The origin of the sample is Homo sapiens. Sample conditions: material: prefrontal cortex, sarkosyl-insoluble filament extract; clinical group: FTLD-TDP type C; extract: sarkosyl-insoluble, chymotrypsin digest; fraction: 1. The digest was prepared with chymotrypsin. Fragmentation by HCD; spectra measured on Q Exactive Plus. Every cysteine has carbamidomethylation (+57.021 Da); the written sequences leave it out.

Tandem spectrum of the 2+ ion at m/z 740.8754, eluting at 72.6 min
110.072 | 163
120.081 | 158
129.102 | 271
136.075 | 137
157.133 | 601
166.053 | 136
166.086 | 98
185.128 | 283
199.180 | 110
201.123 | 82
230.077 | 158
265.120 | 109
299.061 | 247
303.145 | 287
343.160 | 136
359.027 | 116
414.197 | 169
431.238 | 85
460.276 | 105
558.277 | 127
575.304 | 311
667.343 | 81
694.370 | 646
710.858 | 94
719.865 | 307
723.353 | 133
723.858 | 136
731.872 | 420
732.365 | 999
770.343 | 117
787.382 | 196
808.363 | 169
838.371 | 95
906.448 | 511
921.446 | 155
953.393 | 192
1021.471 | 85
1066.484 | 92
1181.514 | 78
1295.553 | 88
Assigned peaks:
- 120.081: Imm-F
- 166.086: y1
- 460.276: b3
- 558.277: b4-NH3
- 575.304: b4
- 694.370: y5
- 731.872: prec-H2O 2+
- 732.365: prec-NH3 2+
- 787.382: b6
- 906.448: y7
- 1021.471: y8
Shortlist: {"RFRDPDLRQMF": 0.90}
Modified residues: none | Elemental formula: C65H101N21O17S | Monoisotopic mass: 1479.7405 Da | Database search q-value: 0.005 | Order taken from the database: R1-R3, P5-D6, L7-M10